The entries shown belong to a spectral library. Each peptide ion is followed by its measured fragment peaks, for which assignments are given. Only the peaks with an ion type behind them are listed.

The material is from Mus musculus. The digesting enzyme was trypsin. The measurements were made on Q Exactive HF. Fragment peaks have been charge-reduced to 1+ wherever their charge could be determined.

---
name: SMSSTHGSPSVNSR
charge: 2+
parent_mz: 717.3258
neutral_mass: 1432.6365
peak_mz: [1433.647,1215.572,1041.506,940.460,803.401,746.380,708.820,708.324,659.348,631.253,603.258,564.773,461.726,282.120,219.080,191.085,175.119]
int: [100,9,3,23,24,4,7,5,11,3,2,3,1,1,2,3,1]
ion: ["prec+","y12+","y10+","y9+","y8+","y7+","prec-NH3++","prec-H2O++","y6+","b6+","a6+","y11++","y9-H2O++","int(HGS)","b2+","a2+","y1+"]
Confidence: firm